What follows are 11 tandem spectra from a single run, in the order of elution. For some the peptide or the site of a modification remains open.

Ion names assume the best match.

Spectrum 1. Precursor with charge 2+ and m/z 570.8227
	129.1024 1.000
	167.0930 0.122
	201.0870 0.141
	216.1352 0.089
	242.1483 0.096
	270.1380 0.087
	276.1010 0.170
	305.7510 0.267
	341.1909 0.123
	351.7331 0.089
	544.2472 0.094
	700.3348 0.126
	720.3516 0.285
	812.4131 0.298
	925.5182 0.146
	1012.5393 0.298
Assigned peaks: [(341.1909, "y2 +H[Carbamidomethyl]K"), (812.4131, "y7"), (925.5182, "y8 +I"), (1012.5393, "y9 +S"), (216.1352, "b2 +KS"), (129.1024, "y1-H2O")]
Proposed peptide: KSISAALEH[Carbamidomethyl]K, 40%

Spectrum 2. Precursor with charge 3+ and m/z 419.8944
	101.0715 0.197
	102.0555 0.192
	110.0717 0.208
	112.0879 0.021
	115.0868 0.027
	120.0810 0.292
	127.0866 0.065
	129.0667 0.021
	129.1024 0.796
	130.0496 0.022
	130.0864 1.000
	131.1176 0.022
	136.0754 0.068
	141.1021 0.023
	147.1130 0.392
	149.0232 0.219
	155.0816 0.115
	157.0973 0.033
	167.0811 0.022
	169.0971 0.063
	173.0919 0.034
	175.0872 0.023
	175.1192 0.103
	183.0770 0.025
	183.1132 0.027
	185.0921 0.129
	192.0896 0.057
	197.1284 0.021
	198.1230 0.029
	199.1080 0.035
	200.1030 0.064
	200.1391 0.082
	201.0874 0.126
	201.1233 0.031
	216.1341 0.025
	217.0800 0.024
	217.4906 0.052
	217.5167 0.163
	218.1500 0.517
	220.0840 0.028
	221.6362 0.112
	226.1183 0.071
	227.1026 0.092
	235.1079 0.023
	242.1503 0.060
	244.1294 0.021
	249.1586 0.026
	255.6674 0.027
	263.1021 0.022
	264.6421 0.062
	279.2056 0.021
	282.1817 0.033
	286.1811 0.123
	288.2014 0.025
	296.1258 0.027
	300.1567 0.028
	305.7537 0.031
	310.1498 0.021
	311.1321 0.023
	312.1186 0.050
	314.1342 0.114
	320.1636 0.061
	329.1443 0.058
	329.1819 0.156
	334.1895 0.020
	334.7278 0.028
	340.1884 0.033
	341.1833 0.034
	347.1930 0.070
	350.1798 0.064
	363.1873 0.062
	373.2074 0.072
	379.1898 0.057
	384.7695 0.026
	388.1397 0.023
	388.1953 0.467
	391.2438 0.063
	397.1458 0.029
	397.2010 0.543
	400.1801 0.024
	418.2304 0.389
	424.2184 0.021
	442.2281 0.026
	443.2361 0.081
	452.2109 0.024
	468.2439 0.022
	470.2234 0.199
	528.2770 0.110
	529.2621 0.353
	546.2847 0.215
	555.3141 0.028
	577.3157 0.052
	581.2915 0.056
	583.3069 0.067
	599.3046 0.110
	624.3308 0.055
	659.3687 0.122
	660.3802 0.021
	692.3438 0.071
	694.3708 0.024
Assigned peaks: [(147.1130, "y1 +K"), (218.1500, "y2 +A"), (347.1930, "y3 +E"), (418.2304, "y4 +A"), (546.2847, "y5 +Q"), (659.3687, "y6 +L"), (443.2361, "y8++ +PE"), (286.1811, "b2 +VK[Carboxymethyl]"), (373.2074, "b3 +S"), (599.3046, "b5 +PE"), (300.1567, "b5++"), (129.1024, "y1-H2O"), (130.0864, "y1-NH3"), (200.1391, "y2-H2O"), (201.1233, "y2-NH3"), (329.1819, "y3-H2O"), (528.2770, "y5-H2O"), (529.2621, "y5-NH3"), (264.6421, "y5-H2O++"), (581.2915, "b5-H2O"), (694.3708, "b6-H2O"), (296.1258, "int SPE-H2O"), (314.1342, "int SPE"), (329.1443, "int QAE"), (340.1884, "int PEL"), (400.1801, "int QAEA"), (442.2281, "int ELQA"), (468.2439, "int PELQ"), (101.0715, "Q immonium"), (102.0555, "E immonium")]
Proposed peptide: VK[Carboxymethyl]SPELQAEAK, 70%

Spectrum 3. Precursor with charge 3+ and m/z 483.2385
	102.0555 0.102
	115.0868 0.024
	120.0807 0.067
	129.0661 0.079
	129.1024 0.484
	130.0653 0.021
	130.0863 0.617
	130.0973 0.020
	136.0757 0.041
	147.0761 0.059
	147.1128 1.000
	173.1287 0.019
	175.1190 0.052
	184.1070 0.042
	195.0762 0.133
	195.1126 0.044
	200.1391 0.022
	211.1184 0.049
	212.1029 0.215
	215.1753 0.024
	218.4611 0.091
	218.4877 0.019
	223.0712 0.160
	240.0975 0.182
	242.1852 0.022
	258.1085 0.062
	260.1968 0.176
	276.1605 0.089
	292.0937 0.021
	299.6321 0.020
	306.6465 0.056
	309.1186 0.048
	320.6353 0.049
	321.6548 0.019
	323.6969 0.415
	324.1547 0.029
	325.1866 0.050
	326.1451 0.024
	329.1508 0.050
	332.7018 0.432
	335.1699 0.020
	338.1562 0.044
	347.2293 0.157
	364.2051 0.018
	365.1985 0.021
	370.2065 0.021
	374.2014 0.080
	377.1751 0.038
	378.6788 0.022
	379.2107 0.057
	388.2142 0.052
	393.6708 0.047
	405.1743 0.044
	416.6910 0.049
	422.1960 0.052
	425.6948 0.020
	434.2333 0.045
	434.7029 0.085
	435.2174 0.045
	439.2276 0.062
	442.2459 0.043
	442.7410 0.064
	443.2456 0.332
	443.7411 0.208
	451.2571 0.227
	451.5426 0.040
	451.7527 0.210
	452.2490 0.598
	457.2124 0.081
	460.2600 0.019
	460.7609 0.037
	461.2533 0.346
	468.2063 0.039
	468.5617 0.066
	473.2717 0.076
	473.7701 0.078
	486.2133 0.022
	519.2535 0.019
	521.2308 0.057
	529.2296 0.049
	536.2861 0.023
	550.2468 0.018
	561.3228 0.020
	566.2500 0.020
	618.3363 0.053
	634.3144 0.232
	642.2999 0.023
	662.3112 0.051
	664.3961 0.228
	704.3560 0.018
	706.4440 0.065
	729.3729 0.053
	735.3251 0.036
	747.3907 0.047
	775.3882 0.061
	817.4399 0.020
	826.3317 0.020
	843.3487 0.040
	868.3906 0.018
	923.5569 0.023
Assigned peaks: [(147.1128, "y1 +K"), (260.1968, "y2 +L"), (347.2293, "y3 +S"), (486.2133, "y4 +D[Cation:Al]"), (212.1029, "b2 +NP"), (326.1451, "b3 +N"), (439.2276, "b4 +L"), (536.2861, "b5 +P"), (129.1024, "y1-H2O"), (130.0863, "y1-NH3"), (242.1852, "y2-H2O"), (468.2063, "y4-H2O"), (195.0762, "b2-NH3"), (309.1186, "b3-NH3"), (519.2535, "b5-NH3"), (184.1070, "a2"), (324.1547, "int PPE"), (325.1866, "int PNL"), (102.0555, "E immonium")]
Proposed peptide: NPNLPPETVDSLK + an aluminium ion in place of three protons (+23.958 Da) (site open), 90%

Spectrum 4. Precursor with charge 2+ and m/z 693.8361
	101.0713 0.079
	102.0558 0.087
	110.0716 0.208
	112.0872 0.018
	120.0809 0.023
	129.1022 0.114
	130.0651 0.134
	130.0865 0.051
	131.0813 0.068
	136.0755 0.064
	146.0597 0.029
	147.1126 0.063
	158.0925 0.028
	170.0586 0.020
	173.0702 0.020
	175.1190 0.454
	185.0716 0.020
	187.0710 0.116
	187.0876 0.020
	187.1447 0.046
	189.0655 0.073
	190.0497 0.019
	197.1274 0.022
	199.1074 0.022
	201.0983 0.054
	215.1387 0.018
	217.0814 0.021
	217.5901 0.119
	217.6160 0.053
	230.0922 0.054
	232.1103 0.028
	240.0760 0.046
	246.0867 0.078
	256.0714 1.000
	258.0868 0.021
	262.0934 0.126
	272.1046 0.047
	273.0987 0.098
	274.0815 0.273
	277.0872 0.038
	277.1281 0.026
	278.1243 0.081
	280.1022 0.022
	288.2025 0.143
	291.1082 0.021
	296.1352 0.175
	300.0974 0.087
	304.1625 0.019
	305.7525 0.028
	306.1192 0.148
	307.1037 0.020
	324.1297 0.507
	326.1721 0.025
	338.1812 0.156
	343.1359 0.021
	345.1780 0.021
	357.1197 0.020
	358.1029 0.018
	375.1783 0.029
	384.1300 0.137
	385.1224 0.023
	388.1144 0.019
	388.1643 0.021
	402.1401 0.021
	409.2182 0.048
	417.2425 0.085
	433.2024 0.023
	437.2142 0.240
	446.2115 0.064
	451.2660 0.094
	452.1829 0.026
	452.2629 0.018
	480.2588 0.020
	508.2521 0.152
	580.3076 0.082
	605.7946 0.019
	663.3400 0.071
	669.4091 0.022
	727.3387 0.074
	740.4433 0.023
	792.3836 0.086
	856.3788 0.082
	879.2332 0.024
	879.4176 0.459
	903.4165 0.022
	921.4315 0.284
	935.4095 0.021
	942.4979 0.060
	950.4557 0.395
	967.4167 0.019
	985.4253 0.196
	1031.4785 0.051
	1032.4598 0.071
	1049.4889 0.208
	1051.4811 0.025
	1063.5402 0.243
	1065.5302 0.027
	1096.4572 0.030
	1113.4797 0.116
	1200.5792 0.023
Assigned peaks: no assignments
Proposed peptide: no peptide assigned

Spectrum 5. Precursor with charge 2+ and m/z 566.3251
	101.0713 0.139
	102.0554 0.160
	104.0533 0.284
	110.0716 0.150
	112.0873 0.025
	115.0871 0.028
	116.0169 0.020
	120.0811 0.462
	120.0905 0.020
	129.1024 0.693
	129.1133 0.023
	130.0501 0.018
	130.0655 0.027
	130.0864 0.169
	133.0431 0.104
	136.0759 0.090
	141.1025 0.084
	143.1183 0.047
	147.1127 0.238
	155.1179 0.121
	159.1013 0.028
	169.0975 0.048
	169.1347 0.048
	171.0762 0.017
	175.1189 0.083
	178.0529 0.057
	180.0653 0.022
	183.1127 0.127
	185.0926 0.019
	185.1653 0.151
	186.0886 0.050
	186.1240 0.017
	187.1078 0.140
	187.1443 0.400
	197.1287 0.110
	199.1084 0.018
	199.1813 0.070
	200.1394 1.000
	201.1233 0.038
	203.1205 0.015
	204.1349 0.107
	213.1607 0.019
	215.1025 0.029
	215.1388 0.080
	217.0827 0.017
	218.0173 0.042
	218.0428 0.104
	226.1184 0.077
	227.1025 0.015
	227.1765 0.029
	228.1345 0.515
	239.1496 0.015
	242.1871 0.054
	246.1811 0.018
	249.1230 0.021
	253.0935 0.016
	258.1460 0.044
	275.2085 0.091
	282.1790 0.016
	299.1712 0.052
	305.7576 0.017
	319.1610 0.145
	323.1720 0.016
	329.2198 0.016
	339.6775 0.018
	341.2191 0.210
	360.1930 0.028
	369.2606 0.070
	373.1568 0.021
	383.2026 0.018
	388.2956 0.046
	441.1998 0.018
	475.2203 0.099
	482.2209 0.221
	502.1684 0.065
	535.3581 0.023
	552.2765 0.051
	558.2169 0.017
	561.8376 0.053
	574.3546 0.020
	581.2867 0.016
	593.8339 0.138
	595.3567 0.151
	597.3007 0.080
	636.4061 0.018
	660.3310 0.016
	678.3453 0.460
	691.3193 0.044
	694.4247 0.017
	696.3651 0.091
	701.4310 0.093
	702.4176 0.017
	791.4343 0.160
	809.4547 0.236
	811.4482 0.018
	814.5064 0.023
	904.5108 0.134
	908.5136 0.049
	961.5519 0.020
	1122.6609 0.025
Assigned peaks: [(147.1127, "y1 +K"), (319.1610, "y2 +D[Carbamidomethyl]"), (482.2209, "y3 +Y"), (581.2867, "y4 +V"), (678.3453, "y5 +P"), (339.6775, "y5++"), (791.4343, "y6 +L"), (904.5108, "y7 +I"), (228.1345, "b2 +NI"), (341.2191, "b3 +I"), (129.1024, "y1-H2O"), (130.0864, "y1-NH3"), (660.3310, "y5-H2O"), (200.1394, "a2"), (360.1930, "int PVY"), (136.0759, "Y immonium")]
Proposed peptide: NIILPVYD[Carbamidomethyl]K, 70%

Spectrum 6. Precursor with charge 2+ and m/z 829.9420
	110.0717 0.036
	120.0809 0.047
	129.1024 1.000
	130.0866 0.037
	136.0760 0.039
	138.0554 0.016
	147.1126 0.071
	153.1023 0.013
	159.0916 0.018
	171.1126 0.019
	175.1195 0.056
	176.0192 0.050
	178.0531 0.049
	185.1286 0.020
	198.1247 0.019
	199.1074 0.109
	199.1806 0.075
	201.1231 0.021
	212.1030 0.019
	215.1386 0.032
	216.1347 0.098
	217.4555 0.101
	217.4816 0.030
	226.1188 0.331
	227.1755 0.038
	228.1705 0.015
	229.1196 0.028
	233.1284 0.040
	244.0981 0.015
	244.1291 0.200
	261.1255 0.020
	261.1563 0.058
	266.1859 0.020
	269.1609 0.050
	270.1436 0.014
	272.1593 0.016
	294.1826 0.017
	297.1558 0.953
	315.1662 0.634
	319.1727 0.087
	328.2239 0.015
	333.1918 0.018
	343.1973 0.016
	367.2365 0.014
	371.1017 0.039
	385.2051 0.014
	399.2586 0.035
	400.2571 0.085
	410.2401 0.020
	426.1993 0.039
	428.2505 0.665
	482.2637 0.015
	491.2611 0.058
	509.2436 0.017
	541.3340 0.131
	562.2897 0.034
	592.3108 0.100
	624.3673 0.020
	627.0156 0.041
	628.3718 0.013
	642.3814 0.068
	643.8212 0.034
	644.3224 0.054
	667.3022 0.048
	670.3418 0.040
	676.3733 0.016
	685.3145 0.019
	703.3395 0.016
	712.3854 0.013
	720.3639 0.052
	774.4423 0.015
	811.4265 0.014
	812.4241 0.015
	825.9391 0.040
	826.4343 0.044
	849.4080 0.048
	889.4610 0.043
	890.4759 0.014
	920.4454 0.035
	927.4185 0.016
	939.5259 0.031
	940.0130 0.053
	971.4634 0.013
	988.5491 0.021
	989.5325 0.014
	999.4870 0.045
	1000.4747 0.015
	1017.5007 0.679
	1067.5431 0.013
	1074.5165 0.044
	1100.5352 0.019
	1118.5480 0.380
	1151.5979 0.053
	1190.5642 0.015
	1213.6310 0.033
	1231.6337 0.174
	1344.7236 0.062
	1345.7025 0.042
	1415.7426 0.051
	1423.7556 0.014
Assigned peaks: [(147.1126, "y1 +K"), (333.1918, "y2 +W"), (491.2611, "y4 +GT"), (592.3108, "y5 +T"), (720.3639, "y6 +Q"), (849.4080, "y7 +E"), (920.4454, "y8 +A"), (1017.5007, "y9 +P"), (1118.5480, "y10 +T"), (1231.6337, "y11 +L"), (1344.7236, "y12 +L"), (1415.7426, "y13 +A"), (244.1291, "b2 +[Carbamidomethyl]-VS"), (315.1662, "b3 +A"), (428.2505, "b4 +L"), (541.3340, "b5 +L"), (642.3814, "b6 +T"), (130.0866, "y1-NH3"), (703.3395, "y6-NH3"), (999.4870, "y9-H2O"), (1000.4747, "y9-NH3"), (1100.5352, "y10-H2O"), (1213.6310, "y11-H2O"), (226.1188, "b2-H2O"), (297.1558, "b3-H2O"), (410.2401, "b4-H2O"), (624.3673, "b6-H2O"), (1151.5979, "b11-NH3"), (129.1024, "a1"), (216.1347, "a2"), (400.2571, "a4"), (171.1126, "int TP-CO"), (185.1286, "int AL"), (199.1074, "int TP"), (199.1806, "int LL-CO"), (215.1386, "int LT"), (227.1755, "int LL"), (270.1436, "int TPA"), (272.1593, "int SAL"), (328.2239, "int LLT"), (399.2586, "int ALLT"), (426.1993, "int PAEQ"), (159.0916, "W immonium")]
Proposed peptide: [Carbamidomethyl]-VSALLTPAEQTGTWK, 70%

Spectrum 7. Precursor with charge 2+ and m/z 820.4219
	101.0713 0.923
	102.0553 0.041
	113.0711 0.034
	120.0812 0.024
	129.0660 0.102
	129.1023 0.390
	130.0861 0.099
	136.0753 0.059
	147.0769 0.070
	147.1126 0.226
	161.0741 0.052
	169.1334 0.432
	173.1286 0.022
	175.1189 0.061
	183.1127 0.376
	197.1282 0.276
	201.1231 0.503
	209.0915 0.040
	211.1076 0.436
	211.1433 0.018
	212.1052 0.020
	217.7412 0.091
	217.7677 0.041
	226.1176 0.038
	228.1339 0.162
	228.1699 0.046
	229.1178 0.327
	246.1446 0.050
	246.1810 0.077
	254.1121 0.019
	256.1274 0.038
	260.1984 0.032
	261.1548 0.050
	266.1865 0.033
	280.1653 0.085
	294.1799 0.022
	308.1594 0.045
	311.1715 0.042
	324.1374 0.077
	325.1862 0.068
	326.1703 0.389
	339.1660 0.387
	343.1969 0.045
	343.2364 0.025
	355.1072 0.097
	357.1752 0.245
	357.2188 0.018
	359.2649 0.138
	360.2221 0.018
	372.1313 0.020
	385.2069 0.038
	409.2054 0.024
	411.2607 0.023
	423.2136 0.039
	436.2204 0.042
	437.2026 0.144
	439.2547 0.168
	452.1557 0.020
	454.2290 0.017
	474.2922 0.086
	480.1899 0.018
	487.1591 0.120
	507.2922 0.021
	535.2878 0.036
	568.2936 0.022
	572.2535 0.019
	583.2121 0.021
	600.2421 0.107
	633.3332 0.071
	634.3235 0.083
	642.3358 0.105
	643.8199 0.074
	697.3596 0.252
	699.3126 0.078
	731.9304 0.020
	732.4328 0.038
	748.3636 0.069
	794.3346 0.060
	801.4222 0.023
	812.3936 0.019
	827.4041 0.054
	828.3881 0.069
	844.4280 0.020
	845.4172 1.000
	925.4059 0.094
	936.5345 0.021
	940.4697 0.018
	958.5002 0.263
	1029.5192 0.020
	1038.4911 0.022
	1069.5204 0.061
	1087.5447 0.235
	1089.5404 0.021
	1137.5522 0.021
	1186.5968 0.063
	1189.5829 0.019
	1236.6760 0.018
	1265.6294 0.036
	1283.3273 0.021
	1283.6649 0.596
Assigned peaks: [(147.1126, "y1 +K"), (246.1810, "y2 +V"), (359.2649, "y3 +L"), (474.2922, "y4 +N[Deamidated]"), (634.3235, "y5 +C[Carbamidomethyl]"), (748.3636, "y6 +N"), (845.4172, "y7 +P"), (423.2136, "y7++"), (958.5002, "y8 +L"), (1087.5447, "y9 +E"), (1283.6649, "y11 +PV"), (642.3358, "y11++"), (229.1178, "b2 +EV"), (357.1752, "b3 +Q"), (454.2290, "b4 +P"), (129.1023, "y1-H2O"), (130.0861, "y1-NH3"), (228.1699, "y2-H2O"), (828.3881, "y7-NH3"), (633.3332, "y11-H2O++"), (697.3596, "y12-H2O++"), (211.1076, "b2-H2O"), (339.1660, "b3-H2O"), (436.2204, "b4-H2O"), (437.2026, "b4-NH3"), (535.2878, "b5-H2O"), (102.0553, "a1"), (201.1231, "a2"), (169.1334, "int PV-CO"), (197.1282, "int PV"), (211.1433, "int LP"), (226.1176, "int QP"), (228.1339, "int VQ"), (308.1594, "int PVE-H2O"), (325.1862, "int VQP"), (326.1703, "int PVE"), (372.1313, "int PNC[Carbamidomethyl]"), (439.2547, "int PVEL"), (487.1591, "int PNC[Carbamidomethyl]N[Deamidated]"), (600.2421, "int PNC[Carbamidomethyl]N[Deamidated]L"), (699.3126, "int PNC[Carbamidomethyl]N[Deamidated]LV"), (101.0713, "Q immonium")]
Proposed peptide: EVQPVELPNC[Carbamidomethyl]N[Deamidated]LVK, 98%

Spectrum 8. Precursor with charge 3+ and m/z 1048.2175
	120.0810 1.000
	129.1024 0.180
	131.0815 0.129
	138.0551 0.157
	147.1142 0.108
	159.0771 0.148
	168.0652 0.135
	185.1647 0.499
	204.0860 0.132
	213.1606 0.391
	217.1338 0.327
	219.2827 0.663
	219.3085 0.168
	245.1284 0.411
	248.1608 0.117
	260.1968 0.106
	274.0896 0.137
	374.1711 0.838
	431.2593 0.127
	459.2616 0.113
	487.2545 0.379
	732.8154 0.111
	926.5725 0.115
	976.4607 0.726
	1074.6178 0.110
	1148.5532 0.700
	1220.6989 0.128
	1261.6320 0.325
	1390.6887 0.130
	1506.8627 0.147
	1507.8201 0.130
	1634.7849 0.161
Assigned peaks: [(147.1142, "y1 +K"), (260.1968, "y2 +L"), (431.2593, "y4 +GN"), (976.4607, "y9"), (1148.5532, "y11 +TA"), (1261.6320, "y12 +I"), (1390.6887, "y13 +E"), (1634.7849, "y15 +PF"), (213.1606, "b2 +VI"), (926.5725, "b9"), (1220.6989, "b11 +FF"), (129.1024, "y1-H2O"), (185.1647, "a2"), (131.0815, "int GT-CO"), (159.0771, "int GT"), (217.1338, "int PF-CO"), (245.1284, "int PF"), (374.1711, "int PFE"), (487.2545, "int PFEI"), (120.0810, "F immonium")]
Proposed peptide: VIGTLKNSLFFSAQPFEITASTNNEGNLK with an M+2 precursor, 85%

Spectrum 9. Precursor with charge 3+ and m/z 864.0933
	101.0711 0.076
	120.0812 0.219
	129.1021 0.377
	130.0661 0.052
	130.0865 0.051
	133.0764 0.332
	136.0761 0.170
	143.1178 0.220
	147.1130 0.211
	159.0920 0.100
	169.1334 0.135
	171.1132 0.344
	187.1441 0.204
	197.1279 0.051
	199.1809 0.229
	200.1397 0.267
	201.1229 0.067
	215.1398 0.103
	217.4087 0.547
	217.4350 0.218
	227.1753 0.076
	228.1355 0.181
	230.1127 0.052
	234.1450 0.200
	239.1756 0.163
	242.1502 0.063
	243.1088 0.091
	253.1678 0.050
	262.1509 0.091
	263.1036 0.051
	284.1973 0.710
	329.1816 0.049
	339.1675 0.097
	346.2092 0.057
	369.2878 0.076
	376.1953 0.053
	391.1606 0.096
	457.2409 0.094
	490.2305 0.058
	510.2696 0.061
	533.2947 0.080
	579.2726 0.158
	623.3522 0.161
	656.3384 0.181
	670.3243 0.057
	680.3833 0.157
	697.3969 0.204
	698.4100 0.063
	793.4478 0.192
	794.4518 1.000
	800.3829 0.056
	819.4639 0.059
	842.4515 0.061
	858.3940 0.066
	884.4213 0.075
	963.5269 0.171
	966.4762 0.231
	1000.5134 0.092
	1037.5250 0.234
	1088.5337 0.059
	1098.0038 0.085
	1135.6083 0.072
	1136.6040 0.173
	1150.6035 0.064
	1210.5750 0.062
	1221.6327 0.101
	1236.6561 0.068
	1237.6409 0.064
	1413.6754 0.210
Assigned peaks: [(147.1130, "y1 +K"), (234.1450, "y2 +S"), (656.3384, "y5 +H[Carbamidomethyl]LD"), (457.2409, "y8++ +ASV"), (1000.5134, "y9 +S"), (1413.6754, "y13"), (800.3829, "y14++ +W"), (1210.5750, "y22++"), (171.1132, "b2 +GL"), (284.1973, "b3 +L"), (129.1021, "y1-H2O"), (130.0865, "y1-NH3"), (670.3243, "y12-NH3++"), (143.1178, "a2"), (101.0711, "Q immonium"), (120.0812, "F immonium"), (159.0920, "W immonium")]
Proposed peptide: GLLIFDASSSWGPQMSASVH[Carbamidomethyl]LDSK, 30%; GLLIFDASSSWGPQMSASVHLD[Carbamidomethyl]SK, 10%
The doubt is over which residue is modified.

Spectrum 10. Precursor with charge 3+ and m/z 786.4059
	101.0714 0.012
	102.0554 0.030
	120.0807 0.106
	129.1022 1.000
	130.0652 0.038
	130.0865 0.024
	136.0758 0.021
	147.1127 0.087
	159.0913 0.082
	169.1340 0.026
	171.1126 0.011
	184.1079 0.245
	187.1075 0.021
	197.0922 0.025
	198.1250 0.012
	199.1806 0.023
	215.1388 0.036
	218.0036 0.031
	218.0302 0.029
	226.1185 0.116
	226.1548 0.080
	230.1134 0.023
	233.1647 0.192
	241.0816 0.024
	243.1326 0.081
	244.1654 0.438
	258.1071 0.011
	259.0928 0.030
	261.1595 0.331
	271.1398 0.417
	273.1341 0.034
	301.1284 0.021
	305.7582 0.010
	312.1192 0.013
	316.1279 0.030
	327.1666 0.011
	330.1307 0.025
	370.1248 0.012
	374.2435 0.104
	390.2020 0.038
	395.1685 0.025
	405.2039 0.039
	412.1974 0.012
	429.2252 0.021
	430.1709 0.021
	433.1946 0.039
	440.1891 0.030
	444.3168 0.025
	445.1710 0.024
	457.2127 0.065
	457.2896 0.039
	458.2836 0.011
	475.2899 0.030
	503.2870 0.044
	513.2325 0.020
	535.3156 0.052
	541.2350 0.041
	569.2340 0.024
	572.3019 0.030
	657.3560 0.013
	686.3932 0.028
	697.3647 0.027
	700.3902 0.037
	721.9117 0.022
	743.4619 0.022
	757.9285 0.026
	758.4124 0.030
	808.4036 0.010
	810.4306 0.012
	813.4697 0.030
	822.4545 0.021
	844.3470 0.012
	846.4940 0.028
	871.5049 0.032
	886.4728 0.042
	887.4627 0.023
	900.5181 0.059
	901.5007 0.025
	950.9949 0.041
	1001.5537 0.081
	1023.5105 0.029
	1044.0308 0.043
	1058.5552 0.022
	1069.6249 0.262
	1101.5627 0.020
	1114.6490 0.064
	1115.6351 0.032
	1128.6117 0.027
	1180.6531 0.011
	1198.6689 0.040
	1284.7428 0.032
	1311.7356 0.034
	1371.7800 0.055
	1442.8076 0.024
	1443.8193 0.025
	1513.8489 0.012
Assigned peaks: [(147.1127, "y1 +K"), (244.1654, "y2 +P"), (572.3019, "y5 +DNV"), (700.3902, "y6 +K"), (813.4697, "y7 +L"), (900.5181, "y8 +S"), (1001.5537, "y9 +T"), (1114.6490, "y10 +L"), (1284.7428, "y12 +GL"), (1371.7800, "y13 +S"), (686.3932, "y13++"), (1442.8076, "y14 +A"), (721.9117, "y14++"), (1513.8489, "y15 +A"), (886.4728, "y17++ +EE"), (950.9949, "y18++ +E"), (1044.0308, "y19++ +W"), (271.1398, "b2 +[Carbamidomethyl]-VN"), (457.2127, "b3 +W"), (844.3470, "b6 +EEE"), (130.0865, "y1-NH3"), (226.1548, "y2-H2O"), (440.1891, "b3-NH3"), (569.2340, "b4-NH3"), (129.1022, "a1"), (429.2252, "a3"), (171.1126, "int GL"), (215.1388, "int LT"), (230.1134, "int AAS"), (241.0816, "int EE-H2O"), (259.0928, "int EE"), (273.1341, "int NW-CO"), (301.1284, "int NW"), (312.1192, "int EEA-H2O"), (316.1279, "int WE"), (330.1307, "int EEA"), (430.1709, "int NWE"), (445.1710, "int WEE"), (102.0554, "E immonium"), (159.0913, "W immonium"), (1443.8193, "y14 isotope")]
Proposed peptide: [Carbamidomethyl]-VNWEEEAASGLLTSLKDNVPK, 65%

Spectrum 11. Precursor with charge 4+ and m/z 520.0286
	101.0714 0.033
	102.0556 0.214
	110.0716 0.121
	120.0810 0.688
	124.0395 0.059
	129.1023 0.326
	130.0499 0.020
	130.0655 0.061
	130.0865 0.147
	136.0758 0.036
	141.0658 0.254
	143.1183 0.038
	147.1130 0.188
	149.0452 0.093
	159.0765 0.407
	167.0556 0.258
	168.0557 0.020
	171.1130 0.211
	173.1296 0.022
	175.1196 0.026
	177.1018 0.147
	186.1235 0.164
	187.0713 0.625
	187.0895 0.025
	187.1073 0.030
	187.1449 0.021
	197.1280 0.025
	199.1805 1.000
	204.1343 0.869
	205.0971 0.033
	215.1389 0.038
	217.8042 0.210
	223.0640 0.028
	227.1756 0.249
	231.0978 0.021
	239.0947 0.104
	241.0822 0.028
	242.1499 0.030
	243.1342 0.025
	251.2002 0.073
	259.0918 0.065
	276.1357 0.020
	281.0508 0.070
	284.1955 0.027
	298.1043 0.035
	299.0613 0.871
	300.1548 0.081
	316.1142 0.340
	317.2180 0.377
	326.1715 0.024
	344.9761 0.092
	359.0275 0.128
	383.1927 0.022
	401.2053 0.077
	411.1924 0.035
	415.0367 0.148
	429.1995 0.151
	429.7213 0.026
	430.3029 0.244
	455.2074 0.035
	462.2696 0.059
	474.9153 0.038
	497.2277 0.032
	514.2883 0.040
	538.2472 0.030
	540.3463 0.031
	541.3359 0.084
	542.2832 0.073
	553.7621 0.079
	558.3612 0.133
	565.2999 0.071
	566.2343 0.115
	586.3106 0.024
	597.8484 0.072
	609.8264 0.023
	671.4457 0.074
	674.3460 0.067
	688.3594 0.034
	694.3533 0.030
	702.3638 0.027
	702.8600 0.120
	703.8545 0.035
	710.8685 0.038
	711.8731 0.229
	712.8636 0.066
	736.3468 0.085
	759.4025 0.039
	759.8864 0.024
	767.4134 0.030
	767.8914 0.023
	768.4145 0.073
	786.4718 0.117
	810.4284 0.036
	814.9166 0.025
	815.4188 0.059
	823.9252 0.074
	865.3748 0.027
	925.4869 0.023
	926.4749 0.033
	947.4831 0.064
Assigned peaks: [(147.1130, "y1 +K"), (204.1343, "y2 +G"), (317.2180, "y3 +L"), (430.3029, "y4 +L"), (558.3612, "y5 +Q"), (671.4457, "y6 +L"), (810.4284, "y7 +D[Cation:Al]"), (947.4831, "y8 +H"), (609.8264, "y11++ +ASL"), (711.8731, "y13++ +GF"), (474.9153, "y13+++"), (768.4145, "y14++ +L"), (227.1756, "b2 +IL"), (284.1955, "b3 +G"), (542.2832, "b5 +EE"), (129.1023, "y1-H2O"), (130.0865, "y1-NH3"), (186.1235, "y2-H2O"), (187.1073, "y2-NH3"), (541.3359, "y5-NH3"), (565.2999, "y10-H2O++"), (702.8600, "y13-H2O++"), (759.4025, "y14-H2O++"), (823.9252, "y15-H2O++"), (199.1805, "a2"), (514.2883, "a5"), (141.0658, "int AS-H2O"), (143.1183, "int LG-CO"), (159.0765, "int AS"), (171.1130, "int LG"), (177.1018, "int GF-CO"), (187.0713, "int GE"), (205.0971, "int GF"), (215.1389, "int EL-CO"), (231.0978, "int EE-CO"), (241.0822, "int EE-H2O"), (242.1499, "int LQ"), (243.1342, "int EL"), (259.0918, "int EE"), (276.1357, "int GFA"), (298.1043, "int GEE-H2O"), (300.1548, "int LGE"), (316.1142, "int GEE"), (429.1995, "int LGEE"), (101.0714, "Q immonium"), (102.0556, "E immonium"), (110.0716, "H immonium"), (120.0810, "F immonium")]
Proposed peptide: ILGEELGFASLHDLQLLGK + an aluminium ion in place of three protons (+23.958 Da) (site open), 90%

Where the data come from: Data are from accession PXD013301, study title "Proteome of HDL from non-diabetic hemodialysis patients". Biological source: Homo sapiens. The study characterises the protein composition of HDL particles isolated from plasma of non-diabetic hemodialysis patients and compares it with HDL from healthy potential kidney donors. Label-free quantification identifies HDL proteins that are more or less abundant in hemodialysis patients. The sample: material: HDL from plasma; clinical group: hemodialysis, non-diabetic. Protease for the digest: trypsin. The mass spectrometer used for acquisition was Q Exactive.